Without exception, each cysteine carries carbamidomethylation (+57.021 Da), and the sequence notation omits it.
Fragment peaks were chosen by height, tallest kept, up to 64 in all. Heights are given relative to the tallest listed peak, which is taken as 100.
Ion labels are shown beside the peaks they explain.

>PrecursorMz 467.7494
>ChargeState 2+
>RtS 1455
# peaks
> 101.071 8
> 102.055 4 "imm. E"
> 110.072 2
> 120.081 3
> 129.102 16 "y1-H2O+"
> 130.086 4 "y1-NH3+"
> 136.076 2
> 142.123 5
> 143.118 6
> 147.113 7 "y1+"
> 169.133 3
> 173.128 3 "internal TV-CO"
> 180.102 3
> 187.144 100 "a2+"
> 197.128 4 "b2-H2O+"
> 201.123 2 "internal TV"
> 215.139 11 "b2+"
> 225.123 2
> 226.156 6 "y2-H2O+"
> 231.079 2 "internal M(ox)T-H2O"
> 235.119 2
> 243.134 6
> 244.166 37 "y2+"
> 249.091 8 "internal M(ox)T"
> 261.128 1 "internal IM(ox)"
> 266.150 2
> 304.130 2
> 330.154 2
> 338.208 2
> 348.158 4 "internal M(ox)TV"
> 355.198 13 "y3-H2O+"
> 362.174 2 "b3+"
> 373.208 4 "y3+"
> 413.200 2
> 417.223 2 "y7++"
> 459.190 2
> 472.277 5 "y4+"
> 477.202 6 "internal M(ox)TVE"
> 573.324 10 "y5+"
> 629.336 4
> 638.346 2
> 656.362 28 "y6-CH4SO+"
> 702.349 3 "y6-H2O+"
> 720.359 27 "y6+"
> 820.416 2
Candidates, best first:
1. TIM(ox)TVEPK: 99%
Molecular formula: C40H71N9O14S; Calculated mass: 933.4841 Da; Precursor mass error: +0.1 ppm; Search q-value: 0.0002; Organism: Clostridioides difficile

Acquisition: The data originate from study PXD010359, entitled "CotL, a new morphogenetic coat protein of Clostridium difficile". Organism(s): Clostridioides difficile 630. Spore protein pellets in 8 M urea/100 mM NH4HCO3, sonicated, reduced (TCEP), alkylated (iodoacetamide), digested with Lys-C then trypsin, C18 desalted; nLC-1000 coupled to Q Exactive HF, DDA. Sample conditions: strain: 630; material: spores; extract: total spore proteins, urea 8 M. Digestion was done with trypsin. These are HCD spectra acquired on Q Exactive HF.